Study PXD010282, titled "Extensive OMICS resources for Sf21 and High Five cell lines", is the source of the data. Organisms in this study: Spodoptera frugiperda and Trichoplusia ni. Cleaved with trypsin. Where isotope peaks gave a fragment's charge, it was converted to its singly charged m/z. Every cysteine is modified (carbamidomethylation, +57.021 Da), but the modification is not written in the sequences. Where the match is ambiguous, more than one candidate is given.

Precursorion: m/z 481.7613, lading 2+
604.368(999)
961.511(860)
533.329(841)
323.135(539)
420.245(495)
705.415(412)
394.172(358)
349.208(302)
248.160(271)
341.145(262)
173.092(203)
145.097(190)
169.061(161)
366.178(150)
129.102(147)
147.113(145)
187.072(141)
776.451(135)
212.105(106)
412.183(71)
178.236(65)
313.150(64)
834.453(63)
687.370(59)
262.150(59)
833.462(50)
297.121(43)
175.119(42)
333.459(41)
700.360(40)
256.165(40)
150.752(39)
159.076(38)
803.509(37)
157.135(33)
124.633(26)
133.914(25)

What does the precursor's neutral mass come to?
Mass (neutral) 961.508 Da, computed as (m/z − 1.00728) × 2.

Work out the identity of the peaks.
[(147.113, "y_1 +K"), (248.160, "y_2 +T"), (349.208, "y_3 +T"), (420.245, "y_4 +A"), (533.329, "y_5 +L"), (604.368, "y_6 +A"), (705.415, "y_7 +T"), (776.451, "y_8 +A"), (187.072, "b_2 +EG"), (129.102, "y_1-H2O"), (169.061, "b_2-H2O"), (341.145, "b_4-H2O"), (412.183, "b_5-H2O"), (159.076, "a_2"), (145.097, "internal AT-CO"), (173.092, "internal AT"), (256.165, "internal ALA")]

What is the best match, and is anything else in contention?
EGATALATTK
Match probability: 99%

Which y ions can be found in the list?
y1, y2, y3, y4, y5, y6, y7 and y8.

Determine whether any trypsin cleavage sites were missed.
No, none.